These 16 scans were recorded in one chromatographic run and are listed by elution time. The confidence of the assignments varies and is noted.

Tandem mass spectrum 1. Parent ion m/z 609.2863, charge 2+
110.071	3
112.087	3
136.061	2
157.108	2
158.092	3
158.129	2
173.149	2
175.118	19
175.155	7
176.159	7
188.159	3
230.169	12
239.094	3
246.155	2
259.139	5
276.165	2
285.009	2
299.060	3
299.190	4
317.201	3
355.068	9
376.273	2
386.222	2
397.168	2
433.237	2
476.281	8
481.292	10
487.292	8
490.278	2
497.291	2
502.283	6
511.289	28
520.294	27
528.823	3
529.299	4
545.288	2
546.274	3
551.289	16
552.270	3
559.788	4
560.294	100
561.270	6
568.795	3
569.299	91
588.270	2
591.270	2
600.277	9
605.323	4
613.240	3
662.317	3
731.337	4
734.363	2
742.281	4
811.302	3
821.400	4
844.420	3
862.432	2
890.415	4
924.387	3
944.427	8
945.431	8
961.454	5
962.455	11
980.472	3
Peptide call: (tmt)-S(ph)SEESITR
Match confidence: 95%
Chemical formula: C43[13C]4H82N12[15N]O22P; Monoisotopic mass: 1216.5540 Da; Cleavages seen: 6 of 7
Identified fragments: 112.087 -> imm(R-NH3), 157.108 -> y_1-H2O, 158.092 -> y_1-NH3, 175.118 -> y_1, 230.169 -> whole tag, 259.139 -> y_2-NH3, 276.165 -> y_2, 386.222 -> b_2-H3PO4, 397.168 -> b_1, 476.281 -> y_4, 560.294 -> p-H3PO4^2+, 600.277 -> p-H2O^2+, 605.323 -> y_5, 613.240 -> b_3, 731.337 -> b_5-H3PO4, 734.363 -> y_6, 742.281 -> b_4, 811.302 -> b_5-H2O, 821.400 -> y_7, 844.420 -> b_6-H3PO4, 924.387 -> b_6-H2O

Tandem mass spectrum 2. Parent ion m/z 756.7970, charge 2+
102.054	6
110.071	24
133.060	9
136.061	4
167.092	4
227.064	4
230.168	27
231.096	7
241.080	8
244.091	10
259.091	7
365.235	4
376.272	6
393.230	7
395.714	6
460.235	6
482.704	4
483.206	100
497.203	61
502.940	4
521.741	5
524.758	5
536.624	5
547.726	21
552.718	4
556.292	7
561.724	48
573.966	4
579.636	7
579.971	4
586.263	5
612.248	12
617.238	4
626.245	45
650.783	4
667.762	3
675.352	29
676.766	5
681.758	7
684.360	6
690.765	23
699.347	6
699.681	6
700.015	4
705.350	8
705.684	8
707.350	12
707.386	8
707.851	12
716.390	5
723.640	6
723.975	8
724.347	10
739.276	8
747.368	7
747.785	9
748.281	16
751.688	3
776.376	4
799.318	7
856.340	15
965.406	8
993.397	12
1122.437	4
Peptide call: (tmt)-YYY(ph)GHEEEN
Match confidence: 95%
Chemical formula: C62[13C]4H87N13[15N]O25P; Monoisotopic mass: 1511.5809 Da; Cleavages seen: 8 of 8
Identified fragments: 102.054 -> imm(E), 110.071 -> imm(H), 133.060 -> y_1, 230.168 -> whole tag, 231.096 -> internal-EE-CO, 241.080 -> internal-EE-H2O, 244.091 -> y_2-H2O, 259.091 -> internal-EE, 365.235 -> a_1, 393.230 -> b_1, 497.203 -> b_5^2+, 552.718 -> b_6-H2O^2+, 556.292 -> b_2, 561.724 -> b_6^2+, 617.238 -> b_7-H2O^2+, 626.245 -> b_7^2+, 681.758 -> b_8-H2O^2+, 690.765 -> b_8^2+, 747.785 -> p-H2O^2+, 748.281 -> p-NH3^2+, 799.318 -> b_3, 856.340 -> b_4, 965.406 -> a_5, 993.397 -> b_5, 1122.437 -> b_6

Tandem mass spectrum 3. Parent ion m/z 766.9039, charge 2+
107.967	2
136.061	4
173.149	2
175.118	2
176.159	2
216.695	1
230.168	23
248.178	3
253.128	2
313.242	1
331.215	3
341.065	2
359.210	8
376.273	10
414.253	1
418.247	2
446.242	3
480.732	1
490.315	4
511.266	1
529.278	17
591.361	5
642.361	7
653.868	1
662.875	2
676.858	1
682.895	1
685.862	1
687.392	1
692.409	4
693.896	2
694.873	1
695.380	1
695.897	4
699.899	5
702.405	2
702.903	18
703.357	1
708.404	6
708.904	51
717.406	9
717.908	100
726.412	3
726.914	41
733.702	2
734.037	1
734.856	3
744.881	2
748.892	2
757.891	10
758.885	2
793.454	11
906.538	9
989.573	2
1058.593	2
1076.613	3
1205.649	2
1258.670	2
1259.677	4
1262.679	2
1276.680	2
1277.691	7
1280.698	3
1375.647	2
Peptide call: (tmt)-EST(ph)ITTTNK(tmt)
Match confidence: 98%
Chemical formula: C56[13C]8H112N13[15N]2O25P; Monoisotopic mass: 1531.7900 Da; Cleavages seen: 8 of 8
Identified fragments: 230.168 -> whole tag, 331.215 -> a_1, 359.210 -> b_1, 376.273 -> y_1, 418.247 -> a_2, 446.242 -> b_2, 490.315 -> y_2, 529.278 -> b_3-H3PO4, 591.361 -> y_3, 642.361 -> b_4-H3PO4, 692.409 -> y_4, 717.908 -> p-H3PO4^2+, 757.891 -> p-H2O^2+, 793.454 -> y_5, 906.538 -> y_6, 989.573 -> y_7-H3PO4, 1076.613 -> y_8-H3PO4

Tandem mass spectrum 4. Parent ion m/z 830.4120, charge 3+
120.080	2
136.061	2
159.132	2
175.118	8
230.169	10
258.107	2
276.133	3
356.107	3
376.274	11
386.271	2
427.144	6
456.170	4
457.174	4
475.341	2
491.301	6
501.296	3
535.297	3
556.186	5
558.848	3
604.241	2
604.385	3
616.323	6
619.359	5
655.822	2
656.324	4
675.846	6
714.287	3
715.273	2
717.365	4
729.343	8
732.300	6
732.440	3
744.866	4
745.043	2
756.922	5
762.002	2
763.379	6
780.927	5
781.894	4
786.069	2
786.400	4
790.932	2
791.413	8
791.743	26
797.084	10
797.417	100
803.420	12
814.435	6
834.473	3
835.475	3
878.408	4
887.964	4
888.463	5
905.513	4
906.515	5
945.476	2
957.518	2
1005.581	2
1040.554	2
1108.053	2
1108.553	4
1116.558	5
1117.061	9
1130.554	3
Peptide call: (tmt)-RDDIVET(ph)K(tmt)DDNNNFVR isolated at M+1
Match confidence: 99%
Chemical formula: C96[13C]8H169N28[15N]2O38P; Monoisotopic mass: 2487.2161 Da; Cleavages seen: 9 of 15
Identified fragments: 120.080 -> imm(F), 175.118 -> y_1, 230.169 -> whole tag, 386.271 -> b_1, 501.296 -> b_2, 535.297 -> y_4, 616.323 -> b_3, 675.846 -> y_9^2+, 717.365 -> y_10-H3PO4^2+, 756.922 -> b_9-H3PO4^2+, 763.379 -> y_6, 781.894 -> y_11-H3PO4^2+, 797.417 -> p-H3PO4^3+, 814.435 -> b_10-H3PO4^2+, 878.408 -> y_7, 887.964 -> y_13-H3PO4^2+, 888.463 -> y_13-H3PO4^2+ iso1, 945.476 -> y_14-H3PO4^2+, 957.518 -> b_6, 1040.554 -> b_7-H3PO4

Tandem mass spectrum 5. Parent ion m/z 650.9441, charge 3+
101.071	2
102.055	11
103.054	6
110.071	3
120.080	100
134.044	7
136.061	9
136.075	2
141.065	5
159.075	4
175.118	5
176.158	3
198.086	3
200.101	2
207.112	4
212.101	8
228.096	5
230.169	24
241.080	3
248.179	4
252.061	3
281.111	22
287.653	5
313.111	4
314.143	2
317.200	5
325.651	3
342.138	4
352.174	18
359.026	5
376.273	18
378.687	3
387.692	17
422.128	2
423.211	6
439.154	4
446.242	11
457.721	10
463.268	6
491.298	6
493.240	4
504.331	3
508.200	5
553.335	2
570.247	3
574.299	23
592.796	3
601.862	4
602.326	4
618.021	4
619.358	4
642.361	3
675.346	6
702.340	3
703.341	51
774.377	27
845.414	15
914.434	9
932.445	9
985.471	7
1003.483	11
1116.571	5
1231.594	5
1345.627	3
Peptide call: (tmt)-SEQEAASALDNT(ph)GSFD
Match confidence: 55%
Next best: (tmt)-SEQEAASALDNTGS(ph)FD (prob. 45%)
Identified fragments (top candidate): 101.071 -> imm(Q), 102.055 -> imm(E), 120.080 -> imm(F), 134.044 -> y_1, 141.065 -> internal-AS-H2O, 159.075 -> internal-AS, 230.169 -> whole tag, 281.111 -> y_2, 317.200 -> b_1, 446.242 -> b_2, 508.200 -> y_5-H3PO4, 574.299 -> b_3, 675.346 -> a_4, 703.341 -> b_4, 774.377 -> b_5, 845.414 -> b_6, 914.434 -> b_7-H2O, 932.445 -> b_7, 985.471 -> b_8-H2O, 1003.483 -> b_8, 1116.571 -> b_9, 1231.594 -> b_10, 1345.627 -> b_11

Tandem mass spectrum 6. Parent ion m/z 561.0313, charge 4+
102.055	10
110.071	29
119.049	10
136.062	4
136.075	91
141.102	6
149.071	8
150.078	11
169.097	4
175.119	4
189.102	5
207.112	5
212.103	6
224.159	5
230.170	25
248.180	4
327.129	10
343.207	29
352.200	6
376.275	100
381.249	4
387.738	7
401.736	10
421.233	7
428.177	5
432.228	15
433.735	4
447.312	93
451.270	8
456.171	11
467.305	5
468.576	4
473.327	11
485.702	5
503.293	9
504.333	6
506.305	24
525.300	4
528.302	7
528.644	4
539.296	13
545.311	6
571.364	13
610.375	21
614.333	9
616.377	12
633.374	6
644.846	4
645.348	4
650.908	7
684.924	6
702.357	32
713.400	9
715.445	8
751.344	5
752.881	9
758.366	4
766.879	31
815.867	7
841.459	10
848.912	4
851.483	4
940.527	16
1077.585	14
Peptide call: (tmt)-SDLS(ph)VQVHPNDEYAK(tmt) isolated at M+1
Match confidence: 99%
Chemical formula: C89[13C]8H153N22[15N]2O34P; Monoisotopic mass: 2239.0928 Da; Cleavages seen: 6 of 14
Identified fragments: 102.055 -> imm(E), 110.071 -> imm(H), 136.075 -> imm(Y), 212.103 -> internal-PN, 224.159 -> y_2^2+, 230.170 -> whole tag, 327.129 -> internal-PND, 376.275 -> y_1, 432.228 -> b_2, 447.312 -> y_2, 456.171 -> internal-PNDE, 539.296 -> b_8-H3PO4^2+, 545.311 -> b_3, 610.375 -> y_3, 614.333 -> b_4-H3PO4, 644.846 -> b_10-H3PO4^2+, 645.348 -> b_10-H3PO4^2+ iso1, 702.357 -> b_11-H3PO4^2+, 713.400 -> b_5-H3PO4, 751.344 -> b_11^2+, 766.879 -> b_12-H3PO4^2+, 815.867 -> b_12^2+, 841.459 -> b_6-H3PO4, 940.527 -> b_7-H3PO4, 1077.585 -> b_8-H3PO4

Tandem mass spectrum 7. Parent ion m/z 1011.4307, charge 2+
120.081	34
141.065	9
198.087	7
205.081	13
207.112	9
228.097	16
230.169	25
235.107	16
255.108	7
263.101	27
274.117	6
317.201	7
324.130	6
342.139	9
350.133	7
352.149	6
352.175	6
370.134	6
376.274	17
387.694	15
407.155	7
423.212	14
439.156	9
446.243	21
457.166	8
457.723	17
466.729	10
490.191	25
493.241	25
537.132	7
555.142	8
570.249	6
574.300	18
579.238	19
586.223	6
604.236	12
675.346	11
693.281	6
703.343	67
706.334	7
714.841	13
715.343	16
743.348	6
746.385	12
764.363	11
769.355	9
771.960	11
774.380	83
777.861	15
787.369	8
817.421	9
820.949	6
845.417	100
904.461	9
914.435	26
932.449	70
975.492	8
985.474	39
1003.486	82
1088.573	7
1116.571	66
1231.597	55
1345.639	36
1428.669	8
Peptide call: (tmt)-SEQEAASALDNT(ph)GSFDA
Match confidence: 85%
Next best: (tmt)-SEQEAASALDNTGS(ph)FDA (prob. 15%)
Chemical formula: C77[13C]4H126N20[15N]O37P; Monoisotopic mass: 2020.8466 Da; Cleavages seen: 13 of 16
Identified fragments (top candidate): 120.081 -> imm(F), 205.081 -> y_2, 207.112 -> internal-SF-CO, 230.169 -> whole tag, 235.107 -> internal-SF, 263.101 -> internal-FD, 317.201 -> b_1, 350.133 -> internal-SFD, 352.149 -> y_3, 407.155 -> internal-GSFD, 446.243 -> b_2, 574.300 -> b_3, 579.238 -> y_6-H3PO4, 675.346 -> a_4, 693.281 -> y_7-H3PO4, 703.343 -> b_4, 746.385 -> a_5, 774.380 -> b_5, 817.421 -> a_6, 845.417 -> b_6, 914.435 -> b_7-H2O, 932.449 -> b_7, 975.492 -> a_8, 985.474 -> b_8-H2O, 1003.486 -> b_8, 1088.573 -> a_9, 1116.571 -> b_9, 1231.597 -> b_10, 1345.639 -> b_11, 1428.669 -> b_12-H3PO4

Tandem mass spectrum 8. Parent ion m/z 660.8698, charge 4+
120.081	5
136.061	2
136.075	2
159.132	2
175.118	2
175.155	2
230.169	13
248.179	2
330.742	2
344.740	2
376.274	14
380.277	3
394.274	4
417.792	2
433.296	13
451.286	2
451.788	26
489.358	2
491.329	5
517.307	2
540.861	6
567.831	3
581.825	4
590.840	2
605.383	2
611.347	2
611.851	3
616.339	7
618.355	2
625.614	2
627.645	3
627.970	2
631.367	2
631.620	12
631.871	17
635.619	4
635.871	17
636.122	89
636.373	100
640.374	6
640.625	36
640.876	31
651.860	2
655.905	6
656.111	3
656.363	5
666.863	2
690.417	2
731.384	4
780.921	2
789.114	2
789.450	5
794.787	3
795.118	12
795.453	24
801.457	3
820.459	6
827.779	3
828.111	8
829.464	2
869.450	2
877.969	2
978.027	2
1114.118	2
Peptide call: (tmt)-K(tmt)TVDMES(ph)TEVFTK(tmt)K(tmt) isolated at M+1
Match confidence: 98%
Chemical formula: C103[13C]16H200N21[15N]4O36PS; Monoisotopic mass: 2638.4464 Da; Cleavages seen: 11 of 13
Identified fragments: 120.081 -> imm(F), 230.169 -> whole tag, 344.740 -> b_2^2+, 376.274 -> y_1, 394.274 -> b_3^2+, 417.792 -> y_3^2+, 451.788 -> b_4^2+, 491.329 -> y_4^2+, 517.307 -> b_5^2+, 540.861 -> y_5^2+, 581.825 -> b_6^2+, 605.383 -> y_6^2+, 616.339 -> b_7-H3PO4^2+, 636.122 -> p-H3PO4^4+, 636.373 -> p-H3PO4^4+ iso1, 655.905 -> y_7^2+, 656.111 -> p-H2O^4+, 656.363 -> p-NH3^4+, 666.863 -> b_8-H3PO4^2+, 690.417 -> y_8-H3PO4^2+, 731.384 -> b_9-H3PO4^2+, 780.921 -> b_10-H3PO4^2+, 820.459 -> y_10-H3PO4^2+, 869.450 -> y_10^2+, 877.969 -> y_11-H3PO4^2+, 978.027 -> y_13-H3PO4^2+

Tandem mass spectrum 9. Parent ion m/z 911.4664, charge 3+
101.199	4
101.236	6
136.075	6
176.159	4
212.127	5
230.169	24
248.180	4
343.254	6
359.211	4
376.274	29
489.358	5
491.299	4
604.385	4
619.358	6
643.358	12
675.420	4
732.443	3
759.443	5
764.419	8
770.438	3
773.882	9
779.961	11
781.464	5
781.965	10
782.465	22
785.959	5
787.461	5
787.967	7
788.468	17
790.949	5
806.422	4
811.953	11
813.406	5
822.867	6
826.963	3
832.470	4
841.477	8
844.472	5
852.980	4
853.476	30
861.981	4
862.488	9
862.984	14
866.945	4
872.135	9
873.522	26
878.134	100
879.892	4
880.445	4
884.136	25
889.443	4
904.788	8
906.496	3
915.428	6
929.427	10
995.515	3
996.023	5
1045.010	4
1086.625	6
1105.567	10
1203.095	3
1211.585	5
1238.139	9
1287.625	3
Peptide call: (tmt)-INADYVAETRS(ph)DNVPTGELK(tmt) isolated at M+2
Match confidence: 65%
Next best: (tmt)-INADYVAET(ph)RSDNVPTGELK(tmt) isolated at M+2 (prob. 30%)
Identified fragments (top candidate): 136.075 -> imm(Y), 230.169 -> whole tag, 343.254 -> b_1, 376.274 -> y_1, 489.358 -> y_2, 643.358 -> b_4, 675.420 -> y_4, 759.443 -> y_5-NH3, 764.419 -> y_12-H3PO4^2+, 773.882 -> b_12-H3PO4^2+, 806.422 -> b_5, 813.406 -> y_12^2+, 822.867 -> b_12^2+, 873.522 -> y_6, 878.134 -> p-H3PO4^3+, 879.892 -> b_13^2+, 880.445 -> b_14-H3PO4^2+, 904.788 -> p-H2O^3+, 929.427 -> b_14^2+, 995.515 -> y_16-H3PO4^2+, 996.023 -> y_16-H3PO4^2+ iso1, 1086.625 -> y_8, 1105.567 -> b_8

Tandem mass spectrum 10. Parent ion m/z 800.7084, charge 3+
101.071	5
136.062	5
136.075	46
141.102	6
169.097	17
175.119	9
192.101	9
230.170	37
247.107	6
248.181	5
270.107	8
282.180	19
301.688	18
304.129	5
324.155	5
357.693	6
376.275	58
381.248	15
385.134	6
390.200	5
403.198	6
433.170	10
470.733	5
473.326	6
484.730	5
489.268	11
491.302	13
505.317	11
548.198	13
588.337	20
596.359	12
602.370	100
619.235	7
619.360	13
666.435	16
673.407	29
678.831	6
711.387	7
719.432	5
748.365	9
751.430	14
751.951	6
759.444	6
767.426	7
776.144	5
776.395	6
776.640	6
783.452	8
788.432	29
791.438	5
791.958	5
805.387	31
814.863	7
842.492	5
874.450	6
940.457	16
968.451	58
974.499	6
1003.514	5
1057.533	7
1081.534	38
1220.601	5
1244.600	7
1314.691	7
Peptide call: (tmt)-C(cam)VVC(cam)GYIYT(ph)GEDAPEK(tmt) isolated at M+1
Match confidence: 99%
Chemical formula: C96[13C]8H162N21[15N]2O35PS2; Monoisotopic mass: 2398.0992 Da; Cleavages seen: 14 of 15
Identified fragments: 136.075 -> imm(Y), 141.102 -> internal-AP-CO, 169.097 -> internal-AP, 230.170 -> whole tag, 301.688 -> y_3^2+, 376.275 -> y_1, 390.200 -> b_1, 489.268 -> b_2, 505.317 -> y_2, 588.337 -> b_3, 602.370 -> y_3, 673.407 -> y_4, 748.365 -> b_4, 788.432 -> y_5, 805.387 -> b_5, 940.457 -> a_6, 968.451 -> b_6, 974.499 -> y_7, 1057.533 -> y_8-H3PO4, 1081.534 -> b_7, 1220.601 -> y_9-H3PO4, 1244.600 -> b_8

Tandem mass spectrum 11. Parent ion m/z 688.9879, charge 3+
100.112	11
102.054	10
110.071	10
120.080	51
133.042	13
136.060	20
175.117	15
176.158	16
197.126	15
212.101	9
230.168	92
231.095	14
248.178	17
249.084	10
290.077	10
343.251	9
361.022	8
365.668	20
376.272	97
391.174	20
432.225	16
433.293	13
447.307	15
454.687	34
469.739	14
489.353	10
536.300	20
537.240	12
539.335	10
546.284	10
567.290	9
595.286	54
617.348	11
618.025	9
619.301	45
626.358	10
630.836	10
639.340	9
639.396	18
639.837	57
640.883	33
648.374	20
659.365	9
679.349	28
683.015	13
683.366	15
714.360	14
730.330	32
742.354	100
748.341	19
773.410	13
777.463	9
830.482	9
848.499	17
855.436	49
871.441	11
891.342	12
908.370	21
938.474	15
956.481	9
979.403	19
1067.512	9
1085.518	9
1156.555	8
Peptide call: (tmt)-SDYFITEAC(cam)EY(ph)K(tmt) isolated at M+1
Match confidence: 99%
Chemical formula: C84[13C]8H137N16[15N]2O31PS; Monoisotopic mass: 2062.9365 Da; Cleavages seen: 10 of 11
Identified fragments: 102.054 -> imm(E), 120.080 -> imm(F), 133.042 -> imm(C(cam)), 230.168 -> whole tag, 231.095 -> internal-TE, 290.077 -> internal-C(cam)E, 365.668 -> y_3-H2O^2+, 376.272 -> y_1, 432.225 -> b_2, 454.687 -> y_4^2+, 567.290 -> a_3, 595.286 -> b_3, 619.301 -> y_2, 714.360 -> a_4, 730.330 -> y_3-H2O, 742.354 -> b_4, 748.341 -> y_3, 855.436 -> b_5, 891.342 -> y_4-NH3, 908.370 -> y_4, 938.474 -> b_6-H2O, 956.481 -> b_6, 979.403 -> y_5, 1067.512 -> b_7-H2O, 1085.518 -> b_7, 1156.555 -> b_8

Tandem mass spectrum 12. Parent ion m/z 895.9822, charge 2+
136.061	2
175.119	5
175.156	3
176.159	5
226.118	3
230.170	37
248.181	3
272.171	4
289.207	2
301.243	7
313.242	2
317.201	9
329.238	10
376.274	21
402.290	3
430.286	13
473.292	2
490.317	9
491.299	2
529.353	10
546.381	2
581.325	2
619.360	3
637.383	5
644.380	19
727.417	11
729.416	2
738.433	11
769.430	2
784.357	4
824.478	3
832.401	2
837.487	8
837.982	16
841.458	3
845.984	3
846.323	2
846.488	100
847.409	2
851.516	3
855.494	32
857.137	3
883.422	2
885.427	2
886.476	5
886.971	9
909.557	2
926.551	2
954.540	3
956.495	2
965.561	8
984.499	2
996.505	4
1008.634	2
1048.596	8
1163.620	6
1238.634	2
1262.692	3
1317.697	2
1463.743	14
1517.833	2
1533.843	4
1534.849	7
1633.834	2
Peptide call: (tmt)-SLVDT(ph)NITFNK(tmt) isolated at M+1
Match confidence: 99%
Chemical formula: C71[13C]8H131N16[15N]2O26P; Monoisotopic mass: 1788.9429 Da; Cleavages seen: 10 of 10
Identified fragments: 230.170 -> whole tag, 289.207 -> a_1, 317.201 -> b_1, 376.274 -> y_1, 402.290 -> a_2, 430.286 -> b_2, 473.292 -> y_2-NH3, 490.317 -> y_2, 529.353 -> b_3, 637.383 -> y_3, 644.380 -> b_4, 727.417 -> b_5-H3PO4, 738.433 -> y_4, 841.458 -> b_6-H3PO4, 846.488 -> p-H3PO4^2+, 851.516 -> y_5, 886.476 -> p-H2O^2+, 886.971 -> p-NH3^2+, 954.540 -> b_7-H3PO4, 965.561 -> y_6, 1048.596 -> y_7-H3PO4, 1163.620 -> y_8-H3PO4, 1262.692 -> y_9-H3PO4

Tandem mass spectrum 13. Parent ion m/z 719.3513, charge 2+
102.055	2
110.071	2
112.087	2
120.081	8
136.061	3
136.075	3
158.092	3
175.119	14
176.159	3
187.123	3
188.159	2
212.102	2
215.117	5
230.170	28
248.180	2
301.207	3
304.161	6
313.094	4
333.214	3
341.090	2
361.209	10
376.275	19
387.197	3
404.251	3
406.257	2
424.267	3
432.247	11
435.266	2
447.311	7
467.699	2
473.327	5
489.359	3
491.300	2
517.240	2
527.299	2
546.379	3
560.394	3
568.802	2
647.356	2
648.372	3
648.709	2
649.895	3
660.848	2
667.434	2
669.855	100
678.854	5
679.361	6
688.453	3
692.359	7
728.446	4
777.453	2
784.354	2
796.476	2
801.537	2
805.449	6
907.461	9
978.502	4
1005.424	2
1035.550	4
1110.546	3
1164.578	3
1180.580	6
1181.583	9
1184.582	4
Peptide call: (tmt)-MAPYIFT(ph)ER isolated at M+1
Match confidence: 90%
Chemical formula: C60[13C]4H99N13[15N]O19PS; Monoisotopic mass: 1435.6774 Da; Cleavages seen: 6 of 8
Identified fragments: 102.055 -> imm(E), 112.087 -> imm(R-NH3), 120.081 -> imm(F), 136.075 -> imm(Y), 158.092 -> y_1-NH3, 175.119 -> y_1, 230.170 -> whole tag, 304.161 -> y_2, 333.214 -> a_1, 361.209 -> b_1, 387.197 -> y_3-H3PO4, 404.251 -> a_2, 432.247 -> b_2, 647.356 -> y_5-H3PO4, 669.855 -> p-H3PO4^2+, 692.359 -> b_4, 777.453 -> a_5, 805.449 -> b_5, 907.461 -> y_7-H3PO4, 978.502 -> y_8-H3PO4, 1035.550 -> b_7-H3PO4

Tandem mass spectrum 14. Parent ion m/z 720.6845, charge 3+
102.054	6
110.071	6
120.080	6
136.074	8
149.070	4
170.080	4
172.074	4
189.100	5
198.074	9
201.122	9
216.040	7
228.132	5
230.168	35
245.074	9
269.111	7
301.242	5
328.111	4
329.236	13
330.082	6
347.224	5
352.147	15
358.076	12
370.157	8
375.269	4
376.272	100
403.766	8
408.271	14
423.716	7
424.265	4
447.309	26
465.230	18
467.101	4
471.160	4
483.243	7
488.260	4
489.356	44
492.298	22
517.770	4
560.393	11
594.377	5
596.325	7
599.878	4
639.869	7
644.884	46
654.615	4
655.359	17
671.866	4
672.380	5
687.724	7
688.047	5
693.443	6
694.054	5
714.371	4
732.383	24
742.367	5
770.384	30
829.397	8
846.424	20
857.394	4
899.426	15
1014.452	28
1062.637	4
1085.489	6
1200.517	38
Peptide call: (tmt)-VYYDEDADLNY(ph)LK(tmt) isolated at M+1
Match confidence: 99%
Chemical formula: C90[13C]8H146N17[15N]2O33P; Monoisotopic mass: 2158.0277 Da; Cleavages seen: 12 of 12
Identified fragments: 102.054 -> imm(E), 136.074 -> imm(Y), 216.040 -> imm(Y(ph)), 228.132 -> internal-LN, 230.168 -> whole tag, 245.074 -> internal-DE, 301.242 -> a_1, 329.236 -> b_1, 330.082 -> internal-NY(ph)-CO, 358.076 -> internal-NY(ph), 376.272 -> y_1, 423.716 -> y_4^2+, 471.160 -> internal-LNY(ph), 489.356 -> y_2, 492.298 -> b_2, 655.359 -> b_3, 714.371 -> y_3-H2O, 732.383 -> y_3, 770.384 -> b_4, 829.397 -> y_4-NH3, 846.424 -> y_4, 899.426 -> b_5, 1014.452 -> b_6, 1085.489 -> b_7, 1200.517 -> b_8

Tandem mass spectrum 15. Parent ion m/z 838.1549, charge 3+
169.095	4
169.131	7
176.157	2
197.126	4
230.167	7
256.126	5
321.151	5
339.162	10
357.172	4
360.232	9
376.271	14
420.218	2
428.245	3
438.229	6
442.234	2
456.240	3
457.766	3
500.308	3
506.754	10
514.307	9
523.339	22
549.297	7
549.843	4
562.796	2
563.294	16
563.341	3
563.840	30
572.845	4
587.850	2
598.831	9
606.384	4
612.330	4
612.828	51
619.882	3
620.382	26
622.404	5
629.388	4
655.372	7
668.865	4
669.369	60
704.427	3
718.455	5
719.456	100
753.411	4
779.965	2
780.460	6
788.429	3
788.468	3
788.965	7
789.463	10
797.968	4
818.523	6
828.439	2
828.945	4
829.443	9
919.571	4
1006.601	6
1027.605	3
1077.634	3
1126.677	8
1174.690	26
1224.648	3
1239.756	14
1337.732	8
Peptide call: (tmt)-S(ph)K(tmt)EEIVIPASTVPVFK(tmt) isolated at M+1
Match confidence: 99%
Chemical formula: C105[13C]12H195N21[15N]3O33P; Monoisotopic mass: 2510.4370 Da; Cleavages seen: 13 of 15
Identified fragments: 169.095 -> internal-PA, 169.131 -> internal-VP-CO, 197.126 -> internal-VP, 230.167 -> whole tag, 256.126 -> internal-PAS, 357.172 -> internal-PAST, 360.232 -> y_4^2+, 376.271 -> y_1, 442.234 -> b_3^2+, 456.240 -> internal-PASTV, 457.766 -> b_4-H3PO4^2+, 506.754 -> b_4^2+, 514.307 -> b_5-H3PO4^2+, 523.339 -> y_2, 563.294 -> b_5^2+, 563.840 -> b_6-H3PO4^2+, 587.850 -> y_9^2+, 612.828 -> b_6^2+, 620.382 -> b_7-H3PO4^2+, 622.404 -> y_3, 669.369 -> b_7^2+, 704.427 -> b_9-H3PO4^2+, 719.456 -> y_4, 753.411 -> b_9^2+, 818.523 -> y_5, 919.571 -> y_6, 1006.601 -> y_7, 1027.605 -> b_5-H3PO4, 1077.634 -> y_8, 1126.677 -> b_6-H3PO4, 1174.690 -> y_9, 1224.648 -> b_6, 1239.756 -> b_7-H3PO4, 1337.732 -> b_7

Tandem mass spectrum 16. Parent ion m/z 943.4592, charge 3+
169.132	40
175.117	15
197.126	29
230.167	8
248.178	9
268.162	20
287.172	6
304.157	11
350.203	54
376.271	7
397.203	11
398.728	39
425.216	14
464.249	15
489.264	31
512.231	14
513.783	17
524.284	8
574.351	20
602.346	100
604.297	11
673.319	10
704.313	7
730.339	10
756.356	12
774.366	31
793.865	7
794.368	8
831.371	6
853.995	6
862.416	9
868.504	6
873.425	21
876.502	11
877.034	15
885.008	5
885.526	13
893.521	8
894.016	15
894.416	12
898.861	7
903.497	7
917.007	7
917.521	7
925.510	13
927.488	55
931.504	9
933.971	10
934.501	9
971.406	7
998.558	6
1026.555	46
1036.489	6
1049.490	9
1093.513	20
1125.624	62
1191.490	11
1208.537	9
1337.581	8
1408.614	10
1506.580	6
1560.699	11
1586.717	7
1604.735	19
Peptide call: (tmt)-VC(cam)IPPMVVPVAEDGYVTS(ph)SNVER isolated at M+1
Match confidence: 90%
Chemical formula: C117[13C]4H197N29[15N]O41PS2; Monoisotopic mass: 2826.3536 Da; Cleavages seen: 11 of 22
Identified fragments: 169.132 -> internal-VP-CO, 175.117 -> y_1, 197.126 -> internal-VP, 230.167 -> whole tag, 268.162 -> internal-PVA, 304.157 -> y_2, 397.203 -> internal-PVAE, 425.216 -> internal-PPMV, 489.264 -> b_2, 512.231 -> internal-PVAED, 524.284 -> internal-PPMVV, 574.351 -> a_3, 602.346 -> b_3, 604.297 -> y_5, 673.319 -> y_6-H3PO4, 774.366 -> y_7-H3PO4, 873.425 -> y_8-H3PO4, 927.488 -> b_6, 971.406 -> y_8, 998.558 -> a_7, 1026.555 -> b_7, 1036.489 -> y_9-H3PO4, 1093.513 -> y_10-H3PO4, 1125.624 -> b_8, 1191.490 -> y_10, 1208.537 -> y_11-H3PO4, 1337.581 -> y_12-H3PO4, 1408.614 -> y_13-H3PO4, 1506.580 -> y_13, 1604.735 -> y_15-H3PO4

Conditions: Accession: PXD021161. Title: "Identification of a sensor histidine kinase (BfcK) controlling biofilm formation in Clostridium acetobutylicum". Sample origin: Clostridium acetobutylicum. Recorded for this sample: medium: P2 fermentation medium. Digestion enzyme: trypsin. Note that the data were acquired on Q Exactive with HCD fragmentation.